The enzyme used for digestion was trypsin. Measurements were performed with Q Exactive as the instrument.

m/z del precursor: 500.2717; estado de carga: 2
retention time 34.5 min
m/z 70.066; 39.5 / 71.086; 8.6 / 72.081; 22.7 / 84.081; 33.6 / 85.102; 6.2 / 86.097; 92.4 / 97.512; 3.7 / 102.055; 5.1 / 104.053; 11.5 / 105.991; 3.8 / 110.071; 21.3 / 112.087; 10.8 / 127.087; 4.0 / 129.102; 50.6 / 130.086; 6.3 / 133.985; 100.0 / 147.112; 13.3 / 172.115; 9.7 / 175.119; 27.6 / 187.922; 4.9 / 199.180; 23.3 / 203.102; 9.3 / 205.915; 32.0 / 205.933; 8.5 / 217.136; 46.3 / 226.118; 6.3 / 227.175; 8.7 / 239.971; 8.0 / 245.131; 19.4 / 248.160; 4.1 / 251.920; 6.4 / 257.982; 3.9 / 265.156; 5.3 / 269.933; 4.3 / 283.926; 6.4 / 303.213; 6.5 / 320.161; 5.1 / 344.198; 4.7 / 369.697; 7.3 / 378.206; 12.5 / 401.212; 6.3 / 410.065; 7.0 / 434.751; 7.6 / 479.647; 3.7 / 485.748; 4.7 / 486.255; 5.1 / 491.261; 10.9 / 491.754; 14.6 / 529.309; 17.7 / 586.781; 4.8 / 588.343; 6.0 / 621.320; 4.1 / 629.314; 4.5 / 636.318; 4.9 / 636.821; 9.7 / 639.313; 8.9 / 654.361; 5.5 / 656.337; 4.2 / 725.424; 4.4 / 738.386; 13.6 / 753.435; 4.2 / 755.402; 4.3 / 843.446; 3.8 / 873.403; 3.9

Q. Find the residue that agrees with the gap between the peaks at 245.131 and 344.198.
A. Between the peaks lies a gap of 99.067, matching valine (V), for which the residue mass is 99.068.

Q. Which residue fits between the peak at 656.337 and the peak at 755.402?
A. The gap amounts to 99.065; the matching residue is valine (V) at residue mass 99.068.

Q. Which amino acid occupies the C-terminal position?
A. R, that is, arginine.

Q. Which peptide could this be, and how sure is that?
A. MIVMGHRR
Match confidence: probable
Runners-up: none

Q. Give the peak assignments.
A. imm L/I (86.097); a2 (217.136); y1 (175.119); imm V (72.081); imm H (110.071); b2 (245.131); p-NH3++ (491.754); y6-NH3 (738.386); y6++ (378.206); imm M (104.053); p-H2O++ (491.261); imm R-NH3 (112.087); y5-NH3 (639.313); y7++ (434.751); y6-NH3++ (369.697); y5-NH3++ (320.161); b3 (344.198); y6 (755.402); y5 (656.337)